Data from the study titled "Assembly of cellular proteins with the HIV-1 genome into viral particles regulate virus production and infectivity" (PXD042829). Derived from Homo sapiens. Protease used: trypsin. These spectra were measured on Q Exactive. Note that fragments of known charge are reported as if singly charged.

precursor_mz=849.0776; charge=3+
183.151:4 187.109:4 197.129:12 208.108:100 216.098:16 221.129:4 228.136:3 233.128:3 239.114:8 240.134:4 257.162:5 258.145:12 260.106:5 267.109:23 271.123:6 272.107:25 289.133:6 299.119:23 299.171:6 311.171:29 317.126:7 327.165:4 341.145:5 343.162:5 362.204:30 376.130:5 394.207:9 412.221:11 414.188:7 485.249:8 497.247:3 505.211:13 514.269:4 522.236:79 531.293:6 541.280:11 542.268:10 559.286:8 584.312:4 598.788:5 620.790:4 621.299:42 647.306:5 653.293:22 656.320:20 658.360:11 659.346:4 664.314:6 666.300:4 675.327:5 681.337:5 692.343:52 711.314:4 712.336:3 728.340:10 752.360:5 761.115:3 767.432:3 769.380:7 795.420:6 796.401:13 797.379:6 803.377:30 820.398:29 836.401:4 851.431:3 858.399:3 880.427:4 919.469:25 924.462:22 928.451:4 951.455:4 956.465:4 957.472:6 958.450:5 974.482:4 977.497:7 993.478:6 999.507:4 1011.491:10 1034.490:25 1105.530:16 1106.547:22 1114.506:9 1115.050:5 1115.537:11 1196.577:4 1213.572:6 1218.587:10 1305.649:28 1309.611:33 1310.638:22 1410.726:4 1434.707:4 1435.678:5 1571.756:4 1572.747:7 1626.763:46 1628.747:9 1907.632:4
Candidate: C[Carbamidomethyl]K[Formyl]PVNTFVHESLADVQAVC[Carbamidomethyl]SQK
Assignment confidence: 0.60
Alternatives: C[Carbamidomethyl]KPVNT[Formyl]FVHESLADVQAVC[Carbamidomethyl]SQK (prob. 0.25)
The site of the modification is ambiguous.
Protein: Ribonuclease pancreatic (RNASE1, P61823) | Measured neutral mass: 2544.211 Da
Annotation for the leading candidate: y3 +SQK = 362.204, y4 +C[Carbamidomethyl] = 522.236, y5 +V = 621.299, y6 +A = 692.343, y7 +Q = 820.398, y8 +V = 919.469, y9 +D = 1034.490, y10 +A = 1105.530, y12 +SL = 1305.649, y13 +E = 1434.707, y14 +H = 1571.756, y20++ = 1115.050, b2 +C[Carbamidomethyl]K[Formyl] = 317.126, b3 +P = 414.188, b6 +VNT = 728.340, b8 +FV = 974.482, b10++ +HE = 620.790, b11++ +S = 664.314, b14 +LAD = 1626.763, y2-H2O = 257.162, y2-NH3 = 258.145, y4-NH3 = 505.211, y7-NH3 = 803.377, y17-NH3++ = 951.455, y20-NH3++ = 1106.547, b2-H2O = 299.119, b6-NH3 = 711.314, b8-H2O = 956.465, b11-H2O = 1309.611, b12-NH3++ = 712.336, a2 = 289.133, int PV = 197.129, int NT = 216.098, int VQ = 228.136, int HE-CO = 239.114, int VC[Carbamidomethyl] = 260.106, int HE = 267.109, int VQA = 299.171, int PVN = 311.171, int DVQ = 343.162, int C[Carbamidomethyl]SQ = 376.130, int PVNT = 412.221, int TFVH = 485.249, int PVNTF = 559.286, int PVNTFV = 658.360, y14 isotope = 1572.747